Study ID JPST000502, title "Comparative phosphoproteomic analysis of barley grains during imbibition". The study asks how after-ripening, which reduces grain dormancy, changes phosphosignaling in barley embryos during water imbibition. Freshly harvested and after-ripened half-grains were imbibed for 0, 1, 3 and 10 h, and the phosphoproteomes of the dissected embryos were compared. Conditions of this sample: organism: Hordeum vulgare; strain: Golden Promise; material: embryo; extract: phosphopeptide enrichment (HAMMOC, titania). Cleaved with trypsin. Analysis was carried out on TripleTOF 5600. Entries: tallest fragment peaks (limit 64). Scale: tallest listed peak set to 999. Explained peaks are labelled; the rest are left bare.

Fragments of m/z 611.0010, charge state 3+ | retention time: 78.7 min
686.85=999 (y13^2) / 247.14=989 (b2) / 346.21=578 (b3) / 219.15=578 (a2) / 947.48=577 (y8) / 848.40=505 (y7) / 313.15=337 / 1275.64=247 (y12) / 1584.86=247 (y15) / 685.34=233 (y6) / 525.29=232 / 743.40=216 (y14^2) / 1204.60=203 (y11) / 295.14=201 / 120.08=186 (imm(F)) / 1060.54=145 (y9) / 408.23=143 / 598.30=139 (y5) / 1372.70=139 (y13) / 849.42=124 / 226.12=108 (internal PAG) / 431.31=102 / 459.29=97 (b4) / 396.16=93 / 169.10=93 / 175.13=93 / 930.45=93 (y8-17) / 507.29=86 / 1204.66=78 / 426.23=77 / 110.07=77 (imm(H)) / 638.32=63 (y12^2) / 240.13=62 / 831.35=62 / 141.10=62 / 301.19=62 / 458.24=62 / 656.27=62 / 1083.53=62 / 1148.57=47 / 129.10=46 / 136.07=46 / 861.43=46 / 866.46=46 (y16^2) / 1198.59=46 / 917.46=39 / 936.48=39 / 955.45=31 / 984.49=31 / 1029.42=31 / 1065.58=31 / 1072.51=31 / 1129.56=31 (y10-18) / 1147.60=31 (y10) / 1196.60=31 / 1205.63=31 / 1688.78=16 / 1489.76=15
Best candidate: VFVIPAGSIVYSANTHR
Est. probability: 99%
Mods: none
Matched intensity: 71%
Neutral mass: 1829.981 Da
Termini: one end was not made by the enzyme
Residues whose order the peaks leave open: A13-R17